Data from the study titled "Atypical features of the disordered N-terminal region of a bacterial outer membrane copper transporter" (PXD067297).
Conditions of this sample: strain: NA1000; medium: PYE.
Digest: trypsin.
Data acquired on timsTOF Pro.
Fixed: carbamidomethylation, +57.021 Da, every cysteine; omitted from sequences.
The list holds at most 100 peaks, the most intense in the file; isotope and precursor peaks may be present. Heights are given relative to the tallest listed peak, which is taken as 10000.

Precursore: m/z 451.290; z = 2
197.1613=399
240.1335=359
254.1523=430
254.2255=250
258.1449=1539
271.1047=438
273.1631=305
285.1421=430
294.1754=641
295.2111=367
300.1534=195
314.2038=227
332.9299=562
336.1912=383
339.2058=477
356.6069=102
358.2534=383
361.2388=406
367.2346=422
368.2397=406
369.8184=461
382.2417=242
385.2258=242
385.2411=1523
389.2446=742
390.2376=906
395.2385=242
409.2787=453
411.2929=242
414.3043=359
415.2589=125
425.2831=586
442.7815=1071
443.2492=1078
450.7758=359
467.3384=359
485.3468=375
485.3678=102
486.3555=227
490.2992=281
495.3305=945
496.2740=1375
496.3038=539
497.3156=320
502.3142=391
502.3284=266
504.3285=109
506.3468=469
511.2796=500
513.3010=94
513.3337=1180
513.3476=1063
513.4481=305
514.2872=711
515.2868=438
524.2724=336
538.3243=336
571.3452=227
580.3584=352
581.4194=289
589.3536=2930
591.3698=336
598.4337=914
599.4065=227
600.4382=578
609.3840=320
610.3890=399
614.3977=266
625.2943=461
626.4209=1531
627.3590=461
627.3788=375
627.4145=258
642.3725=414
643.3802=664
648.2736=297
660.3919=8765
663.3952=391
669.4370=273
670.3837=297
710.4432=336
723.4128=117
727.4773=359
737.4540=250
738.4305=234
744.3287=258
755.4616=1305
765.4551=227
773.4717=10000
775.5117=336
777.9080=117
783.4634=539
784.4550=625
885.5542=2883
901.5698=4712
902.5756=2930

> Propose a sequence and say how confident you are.
KLASLLEK
Assignment confidence: 99%

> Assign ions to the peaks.
258.1449: y2-H2O | 295.2111: b3-H2O | 314.2038: int SLL | 382.2417: b4-H2O | 385.2411: int LASL | 389.2446: y3 | 442.7815: parent-NH3²⁺ | 443.2492: int SLLE | 495.3305: b5-H2O | 496.3038: b5-NH3 | 502.3284: y4 | 513.3337: b5 | 571.3452: y5-H2O | 589.3536: y5 | 609.3840: b6-NH3 | 626.4209: b6 | 642.3725: y6-H2O | 660.3919: y6 | 737.4540: b7-H2O | 738.4305: b7-NH3 | 755.4616: b7 | 773.4717: y7 | 901.5698: parent | 902.5756: parent 13C

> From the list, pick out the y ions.
y3, y4, y5, y6 and y7.

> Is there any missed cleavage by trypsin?
1: after K1.

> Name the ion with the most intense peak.
At m/z 773.4717 the ion is y7, which denotes the last 7 residues (LASLLEK), charge 1+.